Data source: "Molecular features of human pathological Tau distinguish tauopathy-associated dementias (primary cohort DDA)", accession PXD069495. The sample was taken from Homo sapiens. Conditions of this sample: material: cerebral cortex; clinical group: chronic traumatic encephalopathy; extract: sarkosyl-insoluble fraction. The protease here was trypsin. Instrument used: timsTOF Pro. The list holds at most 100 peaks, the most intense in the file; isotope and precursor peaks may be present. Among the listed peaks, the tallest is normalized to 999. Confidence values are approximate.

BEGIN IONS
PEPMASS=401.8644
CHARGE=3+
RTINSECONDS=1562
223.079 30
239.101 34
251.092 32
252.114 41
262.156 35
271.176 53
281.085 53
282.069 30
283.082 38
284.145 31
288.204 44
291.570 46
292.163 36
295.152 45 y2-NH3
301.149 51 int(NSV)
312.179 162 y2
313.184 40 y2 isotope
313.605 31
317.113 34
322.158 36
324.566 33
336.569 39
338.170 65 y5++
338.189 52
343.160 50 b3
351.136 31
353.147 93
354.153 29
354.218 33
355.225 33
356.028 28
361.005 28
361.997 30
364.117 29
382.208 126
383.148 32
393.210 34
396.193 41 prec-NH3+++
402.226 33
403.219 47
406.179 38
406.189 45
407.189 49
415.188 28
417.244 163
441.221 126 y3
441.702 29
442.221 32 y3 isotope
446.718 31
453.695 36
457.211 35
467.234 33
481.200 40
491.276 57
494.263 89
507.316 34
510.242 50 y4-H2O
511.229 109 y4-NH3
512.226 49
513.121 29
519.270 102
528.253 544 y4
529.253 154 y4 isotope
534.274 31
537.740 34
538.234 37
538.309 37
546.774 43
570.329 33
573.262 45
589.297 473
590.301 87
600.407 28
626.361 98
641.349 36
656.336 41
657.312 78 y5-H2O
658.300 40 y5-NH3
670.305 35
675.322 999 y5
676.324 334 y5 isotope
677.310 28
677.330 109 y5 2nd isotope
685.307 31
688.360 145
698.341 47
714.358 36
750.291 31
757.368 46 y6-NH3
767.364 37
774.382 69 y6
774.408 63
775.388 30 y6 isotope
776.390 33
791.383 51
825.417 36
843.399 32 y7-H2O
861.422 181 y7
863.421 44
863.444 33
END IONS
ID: LDNSVFSEHR (very strong)
Share of listed intensity explained: 47% | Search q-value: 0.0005 | Neutral mass: 1202.571 Da | Termini: one end was not made by the enzyme